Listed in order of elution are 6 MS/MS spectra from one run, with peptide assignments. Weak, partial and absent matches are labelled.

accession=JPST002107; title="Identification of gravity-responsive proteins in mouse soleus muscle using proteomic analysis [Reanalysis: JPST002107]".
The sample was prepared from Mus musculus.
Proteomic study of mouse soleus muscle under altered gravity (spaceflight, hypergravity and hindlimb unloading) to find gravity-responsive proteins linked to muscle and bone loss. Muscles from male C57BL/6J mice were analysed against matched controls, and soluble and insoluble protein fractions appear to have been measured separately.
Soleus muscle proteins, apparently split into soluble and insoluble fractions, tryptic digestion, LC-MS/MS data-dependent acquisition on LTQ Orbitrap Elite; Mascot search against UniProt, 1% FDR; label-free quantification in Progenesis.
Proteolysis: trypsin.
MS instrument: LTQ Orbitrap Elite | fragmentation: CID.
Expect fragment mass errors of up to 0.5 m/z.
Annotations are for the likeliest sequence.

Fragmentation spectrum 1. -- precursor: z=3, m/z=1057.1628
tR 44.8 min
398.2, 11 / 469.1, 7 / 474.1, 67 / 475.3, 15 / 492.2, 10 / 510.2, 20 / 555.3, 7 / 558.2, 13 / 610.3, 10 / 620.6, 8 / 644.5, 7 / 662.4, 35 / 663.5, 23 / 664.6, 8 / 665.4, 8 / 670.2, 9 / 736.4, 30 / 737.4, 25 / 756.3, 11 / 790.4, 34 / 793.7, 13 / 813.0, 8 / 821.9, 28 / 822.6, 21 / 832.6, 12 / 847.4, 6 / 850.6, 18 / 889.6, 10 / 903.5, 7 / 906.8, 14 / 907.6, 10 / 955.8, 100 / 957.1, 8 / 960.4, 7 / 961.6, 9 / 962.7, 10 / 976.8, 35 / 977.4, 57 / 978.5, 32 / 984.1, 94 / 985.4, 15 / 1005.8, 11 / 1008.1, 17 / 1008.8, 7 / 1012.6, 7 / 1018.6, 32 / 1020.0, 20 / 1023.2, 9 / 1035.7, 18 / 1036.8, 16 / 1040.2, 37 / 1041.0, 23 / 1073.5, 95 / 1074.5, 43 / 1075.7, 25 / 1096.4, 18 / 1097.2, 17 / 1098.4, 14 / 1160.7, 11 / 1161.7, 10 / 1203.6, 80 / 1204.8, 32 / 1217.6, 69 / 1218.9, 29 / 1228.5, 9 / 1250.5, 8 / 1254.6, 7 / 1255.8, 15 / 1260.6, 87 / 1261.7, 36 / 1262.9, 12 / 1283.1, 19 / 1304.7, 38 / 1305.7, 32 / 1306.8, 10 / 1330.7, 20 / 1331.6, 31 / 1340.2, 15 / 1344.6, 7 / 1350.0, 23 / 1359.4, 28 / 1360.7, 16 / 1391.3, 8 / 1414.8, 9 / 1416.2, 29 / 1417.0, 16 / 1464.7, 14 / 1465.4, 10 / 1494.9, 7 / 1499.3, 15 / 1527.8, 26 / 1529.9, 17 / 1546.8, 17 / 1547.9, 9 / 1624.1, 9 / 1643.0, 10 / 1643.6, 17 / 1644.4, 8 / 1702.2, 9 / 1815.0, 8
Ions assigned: 955.8: y20^2+; 1073.5: y10; 984.1: y21^2+; 1260.6: b16; 1203.6: b15; 1217.6: y12; 474.1: y4; 977.4: b24^2+; 1074.5: y10 M+1; 1304.7: y13; 1040.2: b26-H2O^2+; 1261.7: b16 M+1; 662.4: y6; 790.4: y7; 1204.8: b15 M+1; 1305.7: y13 M+1; 736.4: b9; 1359.4: y30^2+; 821.9: y17^2+; 1527.8: b19; 1330.7: y29^2+; 510.2: b7; 1283.1: b31^2+; 1035.7: b13; 850.6: y18^2+; 475.3: y4 M+1; 906.8: y19^2+ or y30^3+; 1005.8: b25^2+; 1160.7: y11 or y25^2+; 492.2: b7-H2O; 1643.0: y17; 1414.8: y15-H2O; 813.0: b20^2+; 1254.6: b30^2+; 644.5: y6-H2O; 903.5: y8
Interpretation: GGAGP[+15.9949]PGPEGGKGPAGPP[+15.9949]GPP[+15.9949]GASGSP[+15.9949]GLQGMP[+15.9949]GER - tentative, 45%; GGAGPP[+15.9949]GPEGGKGPAGPP[+15.9949]GP[+15.9949]PGASGSP[+15.9949]GLQGMP[+15.9949]GER - speculative, 25%; another sequence or form - speculative, 30%
The peaks do not settle the modification site.

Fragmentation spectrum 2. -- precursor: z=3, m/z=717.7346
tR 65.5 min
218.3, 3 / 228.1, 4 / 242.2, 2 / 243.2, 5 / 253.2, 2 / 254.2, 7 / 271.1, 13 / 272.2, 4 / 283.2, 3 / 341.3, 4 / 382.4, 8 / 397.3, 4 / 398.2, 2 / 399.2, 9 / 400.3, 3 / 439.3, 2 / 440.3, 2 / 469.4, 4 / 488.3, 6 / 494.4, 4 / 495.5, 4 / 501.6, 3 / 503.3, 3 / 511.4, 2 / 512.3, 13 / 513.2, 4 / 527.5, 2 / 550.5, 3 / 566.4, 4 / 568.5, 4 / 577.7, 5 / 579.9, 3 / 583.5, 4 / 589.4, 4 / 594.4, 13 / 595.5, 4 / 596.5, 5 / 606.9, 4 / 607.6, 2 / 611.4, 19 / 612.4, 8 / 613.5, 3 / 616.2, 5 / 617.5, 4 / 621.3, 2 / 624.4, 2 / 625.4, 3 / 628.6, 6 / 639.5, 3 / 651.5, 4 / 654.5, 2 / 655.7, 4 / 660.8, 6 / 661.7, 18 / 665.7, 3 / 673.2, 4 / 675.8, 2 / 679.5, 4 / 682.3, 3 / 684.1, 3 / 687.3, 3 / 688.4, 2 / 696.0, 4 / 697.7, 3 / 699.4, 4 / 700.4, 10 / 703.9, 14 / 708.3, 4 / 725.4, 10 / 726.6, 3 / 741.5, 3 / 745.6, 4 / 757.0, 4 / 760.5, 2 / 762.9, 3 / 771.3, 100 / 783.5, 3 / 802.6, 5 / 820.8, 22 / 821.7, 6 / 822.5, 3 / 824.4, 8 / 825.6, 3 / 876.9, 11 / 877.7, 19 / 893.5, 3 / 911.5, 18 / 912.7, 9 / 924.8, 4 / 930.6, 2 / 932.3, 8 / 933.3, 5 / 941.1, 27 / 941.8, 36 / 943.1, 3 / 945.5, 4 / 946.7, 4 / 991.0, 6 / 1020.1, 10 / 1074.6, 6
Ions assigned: 771.3: y13^2+; 941.1: y16^2+; 820.8: y14^2+; 611.4: b5; 703.9: b12^2+; 594.4: b5-NH3; 271.1: b2; 512.3: b4; 876.9: y15^2+; 399.2: b3; 612.4: b5 M+1; 488.3: y4; 595.5: b5-NH3 M+1; 513.2: b4 M+1; 708.3: b6; 400.3: b3 M+1
Interpretation: [+43.0058]-VKQLVPVRDQSLQEELAR - fair, 75%; VK[+43.0058]QLVPVRDQSLQEELAR - speculative, 10%
The peaks do not settle the modification site.
Source protein: Alpha-actinin-2 (Actn2, Q9JI91)

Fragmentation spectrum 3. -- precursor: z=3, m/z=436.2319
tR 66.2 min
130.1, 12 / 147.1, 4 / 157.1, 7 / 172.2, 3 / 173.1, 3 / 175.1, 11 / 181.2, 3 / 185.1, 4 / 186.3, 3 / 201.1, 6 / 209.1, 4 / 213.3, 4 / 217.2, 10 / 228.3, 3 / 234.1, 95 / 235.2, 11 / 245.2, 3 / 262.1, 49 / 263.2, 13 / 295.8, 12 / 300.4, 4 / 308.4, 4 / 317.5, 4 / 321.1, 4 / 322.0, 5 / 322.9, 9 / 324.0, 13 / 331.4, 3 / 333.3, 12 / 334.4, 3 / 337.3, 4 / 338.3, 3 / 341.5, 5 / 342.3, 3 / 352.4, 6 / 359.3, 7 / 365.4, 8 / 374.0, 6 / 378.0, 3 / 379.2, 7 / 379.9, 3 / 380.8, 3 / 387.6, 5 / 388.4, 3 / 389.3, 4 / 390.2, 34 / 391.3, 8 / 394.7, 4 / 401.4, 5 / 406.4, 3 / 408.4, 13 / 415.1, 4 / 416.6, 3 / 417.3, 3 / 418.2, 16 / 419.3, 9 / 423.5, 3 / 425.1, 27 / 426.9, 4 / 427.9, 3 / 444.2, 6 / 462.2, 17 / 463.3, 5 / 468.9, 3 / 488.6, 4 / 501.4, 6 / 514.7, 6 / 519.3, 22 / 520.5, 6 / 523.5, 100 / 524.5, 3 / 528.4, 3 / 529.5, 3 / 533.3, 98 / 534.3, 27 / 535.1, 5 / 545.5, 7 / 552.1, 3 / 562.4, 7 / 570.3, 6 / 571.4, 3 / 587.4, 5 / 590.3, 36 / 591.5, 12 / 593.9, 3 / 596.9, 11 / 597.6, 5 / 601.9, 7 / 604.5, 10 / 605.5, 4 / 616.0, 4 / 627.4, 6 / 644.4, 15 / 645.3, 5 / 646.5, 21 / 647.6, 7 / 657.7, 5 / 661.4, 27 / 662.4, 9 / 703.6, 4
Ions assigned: 523.5: y8^2+; 533.3: y4; 234.1: a2; 262.1: b2; 534.3: y4 M+1; 661.4: b5; 646.5: y5; 462.2: y3; 324.0: y5^2+; 130.1: y1-NH3; 333.3: y2; 596.9: y9^2+; 662.4: b5 M+1; 647.6: y5 M+1; 463.3: y3 M+1; 147.1: y1
Interpretation: NFDK[+57.0215]VLAEWK - tentative, 50%; NFD[+57.0215]KVLAEWK - speculative, 20%; another sequence or form - speculative, 30%
The peaks do not settle the modification site.

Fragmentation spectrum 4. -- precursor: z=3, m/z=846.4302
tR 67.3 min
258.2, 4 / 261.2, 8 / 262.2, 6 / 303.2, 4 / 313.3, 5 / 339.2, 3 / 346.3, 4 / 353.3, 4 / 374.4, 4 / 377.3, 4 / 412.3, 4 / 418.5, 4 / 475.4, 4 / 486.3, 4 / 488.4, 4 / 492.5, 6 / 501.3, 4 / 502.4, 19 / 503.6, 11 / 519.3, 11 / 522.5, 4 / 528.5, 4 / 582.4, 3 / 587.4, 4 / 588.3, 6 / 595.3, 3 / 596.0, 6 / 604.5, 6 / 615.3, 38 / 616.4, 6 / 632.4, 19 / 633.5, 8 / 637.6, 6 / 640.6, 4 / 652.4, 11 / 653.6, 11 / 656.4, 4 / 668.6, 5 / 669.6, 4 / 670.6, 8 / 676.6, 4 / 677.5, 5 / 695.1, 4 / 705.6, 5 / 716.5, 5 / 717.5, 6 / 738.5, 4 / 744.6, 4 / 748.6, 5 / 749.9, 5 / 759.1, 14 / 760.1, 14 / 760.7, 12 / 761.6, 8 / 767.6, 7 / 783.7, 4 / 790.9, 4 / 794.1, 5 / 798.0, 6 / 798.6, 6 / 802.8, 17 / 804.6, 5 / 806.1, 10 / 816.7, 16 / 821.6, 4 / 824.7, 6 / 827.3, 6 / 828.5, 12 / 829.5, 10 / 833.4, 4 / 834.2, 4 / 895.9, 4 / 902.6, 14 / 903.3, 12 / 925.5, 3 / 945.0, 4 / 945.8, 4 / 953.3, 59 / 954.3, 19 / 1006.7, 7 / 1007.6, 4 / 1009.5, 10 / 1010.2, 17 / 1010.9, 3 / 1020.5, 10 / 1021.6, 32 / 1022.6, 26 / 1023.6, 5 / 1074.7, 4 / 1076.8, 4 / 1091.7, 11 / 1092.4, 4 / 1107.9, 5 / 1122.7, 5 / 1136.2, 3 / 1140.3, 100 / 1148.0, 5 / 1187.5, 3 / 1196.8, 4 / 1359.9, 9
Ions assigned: 1140.3: y19^2+; 953.3: y16^2+; 615.3: b6-NH3; 632.4: b6 or b12^2+; 802.8: y13^2+; 1010.2: y17^2+; 760.7: y19^3+; 828.5: b8-H2O; 1091.7: y18^2+; 519.3: b5; 1020.5: b10; 616.4: b6-NH3 M+1; 804.6: y6; 303.2: y2; 339.2: b4-NH3
Interpretation: SGNPYITLSSQDINN[+0.9840]KWDTVRK - tentative, 45%; SGNPYITLSSQDIN[+0.9840]NKWDTVRK - speculative, 25%; SGNPYITLSSQ[+0.9840]DINNKWDTVRK - speculative, 20%
The peaks do not settle the modification site.
Source protein: Alpha-actinin-3 (Actn3, O88990)

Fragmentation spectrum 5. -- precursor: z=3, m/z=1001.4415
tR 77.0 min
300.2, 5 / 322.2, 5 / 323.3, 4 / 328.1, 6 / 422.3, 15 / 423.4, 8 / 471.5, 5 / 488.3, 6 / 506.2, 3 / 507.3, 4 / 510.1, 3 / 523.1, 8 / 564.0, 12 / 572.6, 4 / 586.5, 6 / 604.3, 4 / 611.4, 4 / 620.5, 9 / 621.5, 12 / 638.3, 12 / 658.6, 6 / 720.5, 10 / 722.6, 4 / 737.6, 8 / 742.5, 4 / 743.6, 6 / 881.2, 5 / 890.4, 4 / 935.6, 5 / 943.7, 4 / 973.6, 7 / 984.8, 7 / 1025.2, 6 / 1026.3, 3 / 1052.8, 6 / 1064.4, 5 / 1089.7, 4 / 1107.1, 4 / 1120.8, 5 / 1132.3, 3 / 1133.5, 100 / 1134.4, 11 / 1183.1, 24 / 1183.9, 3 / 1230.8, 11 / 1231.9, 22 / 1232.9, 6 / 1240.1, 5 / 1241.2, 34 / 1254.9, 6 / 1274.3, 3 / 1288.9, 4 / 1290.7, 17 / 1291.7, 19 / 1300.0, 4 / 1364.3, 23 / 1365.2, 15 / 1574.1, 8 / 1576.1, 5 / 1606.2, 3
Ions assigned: 1133.5: y19^2+; 1241.2: b10; 1364.3: y23^2+; 1231.9: y21-NH3^2+; 1290.7: y22^2+; 422.3: b3; 621.5: b10^2+; 638.3: b5; 564.0: y9^2+; 720.5: b6-NH3; 620.5: y10^2+ or b5-H2O; 737.6: b6; 523.1: b4; 1025.2: y17^2+; 322.2: y2; 1240.1: y21^2+; 881.2: y15^2+; 1089.7: y18^2+; 506.2: b4-NH3
Interpretation: C[+57.0215]NFTDVSEC[+57.0215]QYTVTGLSPGDRYEFR picked at isotope +1 - tentative, 60%; C[+57.0215]NFTDVSEC[+57.0215]Q[+0.9840]YTVTGLSPGDRYEFR - speculative, 20%; another sequence or form - speculative, 20%
Source protein: Titin (Ttn, A2ASS6)

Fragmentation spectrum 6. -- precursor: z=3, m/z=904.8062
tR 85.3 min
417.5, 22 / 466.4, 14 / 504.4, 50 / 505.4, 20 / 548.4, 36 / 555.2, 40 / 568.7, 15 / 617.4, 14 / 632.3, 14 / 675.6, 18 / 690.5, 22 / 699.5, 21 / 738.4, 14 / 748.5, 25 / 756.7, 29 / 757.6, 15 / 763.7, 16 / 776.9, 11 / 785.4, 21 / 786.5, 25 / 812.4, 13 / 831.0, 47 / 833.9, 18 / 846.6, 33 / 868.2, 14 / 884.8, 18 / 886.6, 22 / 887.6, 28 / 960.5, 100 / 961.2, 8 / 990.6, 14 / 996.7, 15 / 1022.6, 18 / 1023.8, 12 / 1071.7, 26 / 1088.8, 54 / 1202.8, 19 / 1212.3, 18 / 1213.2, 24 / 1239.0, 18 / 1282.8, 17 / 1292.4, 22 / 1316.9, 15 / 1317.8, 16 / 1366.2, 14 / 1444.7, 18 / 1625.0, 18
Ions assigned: 960.5: y8; 1088.8: y9; 504.4: y4; 555.2: b5; 846.6: y7; 1071.7: y9-NH3; 417.5: y3; 505.4: y4 M+1; 1022.6: y18^2+; 1282.8: b12; 1316.9: y11; 990.6: b18^2+; 738.4: b7-NH3; 617.4: y5; 812.4: b15^2+
Interpretation: TVPKEISPDTTLLDLQNNDISELR picked at isotope +1 - fair, 70%; TVPKEISPDTTLLDLQ[+0.9840]NNDISELR - speculative, 10%; TVPKEISPDTTLLDLQN[+0.9840]NDISELR - speculative, 5%; another sequence or form - speculative, 15%
Source protein: Biglycan (Bgn, P28653)